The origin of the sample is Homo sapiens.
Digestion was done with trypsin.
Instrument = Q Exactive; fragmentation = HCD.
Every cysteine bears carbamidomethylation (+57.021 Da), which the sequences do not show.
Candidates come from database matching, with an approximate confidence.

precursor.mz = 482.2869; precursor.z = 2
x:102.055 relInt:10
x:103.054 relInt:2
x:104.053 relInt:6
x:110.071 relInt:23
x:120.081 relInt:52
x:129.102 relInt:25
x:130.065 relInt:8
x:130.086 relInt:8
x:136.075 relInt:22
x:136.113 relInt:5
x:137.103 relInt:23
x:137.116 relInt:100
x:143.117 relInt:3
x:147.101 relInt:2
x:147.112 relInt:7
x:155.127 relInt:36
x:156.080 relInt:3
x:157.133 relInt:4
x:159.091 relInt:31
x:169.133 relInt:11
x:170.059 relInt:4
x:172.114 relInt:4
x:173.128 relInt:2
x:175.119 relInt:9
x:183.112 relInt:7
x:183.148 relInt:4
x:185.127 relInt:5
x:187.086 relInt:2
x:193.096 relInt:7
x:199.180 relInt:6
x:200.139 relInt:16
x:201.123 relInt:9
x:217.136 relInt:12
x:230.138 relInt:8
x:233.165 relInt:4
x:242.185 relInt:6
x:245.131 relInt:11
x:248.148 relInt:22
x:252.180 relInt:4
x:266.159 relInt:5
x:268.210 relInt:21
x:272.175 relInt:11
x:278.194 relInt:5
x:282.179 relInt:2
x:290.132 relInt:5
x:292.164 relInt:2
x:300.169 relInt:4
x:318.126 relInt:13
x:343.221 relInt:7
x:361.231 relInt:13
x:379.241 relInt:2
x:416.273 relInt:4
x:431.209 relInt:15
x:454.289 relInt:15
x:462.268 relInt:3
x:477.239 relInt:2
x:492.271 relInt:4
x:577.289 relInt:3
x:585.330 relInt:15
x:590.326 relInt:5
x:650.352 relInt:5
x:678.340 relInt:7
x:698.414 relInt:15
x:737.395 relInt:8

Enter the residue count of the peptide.
Residue count: 7.

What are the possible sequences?
EK[+8.0142]LMWIK[+8.0142]
Estimated probability: 0.99
Alternative assignments: none

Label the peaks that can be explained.
- 102.055: a1
- 104.053: immonium M
- 137.116: y1-H2O
- 155.127: y1
- 159.091: immonium W
- 248.148: b2-H2O
- 266.159: b2
- 268.210: y2
- 361.231: b3-H2O
- 379.241: b3
- 431.209: internal-LMW
- 454.289: y3
- 492.271: b4-H2O
- 585.330: y4
- 698.414: y5

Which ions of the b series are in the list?
b2 and b3.

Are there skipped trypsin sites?
The peptide contains none.

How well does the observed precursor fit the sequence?
The error is -0.2 ppm relative to the theoretical m/z of 482.2870.

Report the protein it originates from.
Nucleolar transcription factor 1 (UBTF, P17480), residues 526 to 532.